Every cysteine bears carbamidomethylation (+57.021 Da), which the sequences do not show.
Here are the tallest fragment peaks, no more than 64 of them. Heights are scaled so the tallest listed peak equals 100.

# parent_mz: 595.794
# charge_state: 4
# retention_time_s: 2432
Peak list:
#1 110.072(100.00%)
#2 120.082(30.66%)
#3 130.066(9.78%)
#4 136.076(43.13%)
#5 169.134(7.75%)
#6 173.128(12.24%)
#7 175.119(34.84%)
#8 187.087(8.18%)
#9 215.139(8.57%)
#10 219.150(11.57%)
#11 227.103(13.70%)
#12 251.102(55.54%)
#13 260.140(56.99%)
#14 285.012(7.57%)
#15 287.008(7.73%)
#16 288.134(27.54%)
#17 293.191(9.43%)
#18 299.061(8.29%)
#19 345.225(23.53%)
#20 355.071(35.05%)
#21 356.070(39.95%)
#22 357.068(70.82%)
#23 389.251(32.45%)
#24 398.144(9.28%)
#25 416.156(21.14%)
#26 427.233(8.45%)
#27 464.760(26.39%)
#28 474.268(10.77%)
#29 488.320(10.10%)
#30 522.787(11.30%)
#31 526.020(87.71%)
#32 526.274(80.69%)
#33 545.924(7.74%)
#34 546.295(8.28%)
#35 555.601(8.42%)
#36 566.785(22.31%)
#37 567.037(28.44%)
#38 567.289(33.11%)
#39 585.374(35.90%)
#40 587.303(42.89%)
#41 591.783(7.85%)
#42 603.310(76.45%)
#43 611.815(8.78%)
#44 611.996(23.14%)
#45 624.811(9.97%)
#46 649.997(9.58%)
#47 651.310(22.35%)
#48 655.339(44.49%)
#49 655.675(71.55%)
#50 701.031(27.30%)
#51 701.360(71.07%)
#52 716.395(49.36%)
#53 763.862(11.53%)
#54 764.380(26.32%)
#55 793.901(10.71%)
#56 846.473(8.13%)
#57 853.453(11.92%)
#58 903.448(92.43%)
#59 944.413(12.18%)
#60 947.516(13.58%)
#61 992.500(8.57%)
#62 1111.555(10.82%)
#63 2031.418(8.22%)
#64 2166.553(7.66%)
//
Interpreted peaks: [(110.072, "immonium H"), (136.076, "immonium Y"), (175.119, "y_1"), (251.102, "a_2"), (345.225, "y_3"), (398.144, "b_3-H2O"), (416.156, "b_3"), (427.233, "y_7(2+)"), (474.268, "y_4"), (526.020, "y_17(4+)"), (526.274, "y_17(4+) iso1"), (566.785, "y_18(4+)"), (567.037, "y_18(4+) iso1"), (567.289, "y_18(4+) iso2"), (603.310, "y_5"), (655.339, "y_16(3+)"), (655.675, "y_16(3+) iso1"), (701.031, "y_17(3+)"), (701.360, "y_17(3+) iso1"), (716.395, "y_6"), (763.862, "b_12(2+)"), (853.453, "y_7")]
Hits:
1. DYHMERPLLNQEHLEELGR at M+1, probability 85%
2. anything else, probability 15%
Elemental formula: C102H159N31O33S
Monoisotopic mass: 2378.1437 Da
Bonds covered: 9 of 18
Organism: Homo sapiens
Precursor neutral mass: 2379.147 Da (M+1 peak)
Order taken from the database: M4-E12, L17-G18

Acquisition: Sample species: Homo sapiens. Proteins were subjected to digestion with trypsin. These are HCD spectra.